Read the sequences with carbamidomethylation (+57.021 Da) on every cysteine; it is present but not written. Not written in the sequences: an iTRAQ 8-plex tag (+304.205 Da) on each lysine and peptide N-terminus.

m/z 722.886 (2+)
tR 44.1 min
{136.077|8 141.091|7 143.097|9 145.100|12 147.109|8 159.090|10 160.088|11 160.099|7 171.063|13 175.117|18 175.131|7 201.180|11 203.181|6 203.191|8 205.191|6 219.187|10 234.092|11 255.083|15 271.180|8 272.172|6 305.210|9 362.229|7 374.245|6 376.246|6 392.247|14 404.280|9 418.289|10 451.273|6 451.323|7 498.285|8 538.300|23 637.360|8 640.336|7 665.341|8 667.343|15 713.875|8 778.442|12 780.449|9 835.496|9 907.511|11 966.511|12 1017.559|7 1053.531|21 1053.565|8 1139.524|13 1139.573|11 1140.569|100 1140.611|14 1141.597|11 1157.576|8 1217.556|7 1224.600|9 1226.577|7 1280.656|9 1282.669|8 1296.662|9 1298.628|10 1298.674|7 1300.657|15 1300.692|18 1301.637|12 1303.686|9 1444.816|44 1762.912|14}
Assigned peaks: y1 = 175.12, y3 = 451.27, y4 = 538.30, y5 = 667.34, y7 = 966.51, y8 = 1053.53, b1 = 392.25, b4 = 778.44, b7 = 1157.58, y2-NH3 = 271.18, b7-H2O = 1139.57, a3 = 637.36, parent-H2O²⁺ = 713.88, immonium Y = 136.08, immonium W = 159.09
Top hit: SSWLESYLR
Estimated probability: 99%
Mods: only the fixed ones
Explained intensity: 24%
Backbone bonds with an ion: 7 of 8
Source protein: Prostacyclin synthase (Ptgis, O35074)
Position in protein: 254-262

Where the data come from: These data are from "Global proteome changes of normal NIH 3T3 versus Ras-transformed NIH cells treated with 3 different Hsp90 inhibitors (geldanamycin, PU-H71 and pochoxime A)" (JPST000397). The sample was prepared from Mus musculus. Sample conditions: material: cultured fibroblast cells; time: 24 h treatment; medium: DMEM with 10% fetal bovine serum; mixed in run: normal NIH-3T3 and Ras-transformed NIH-3T3 cells treated with vehicle (DMSO), geldanamycin, PU-H71 or pochoxime A. The protease here was trypsin. Run on TripleTOF 5600.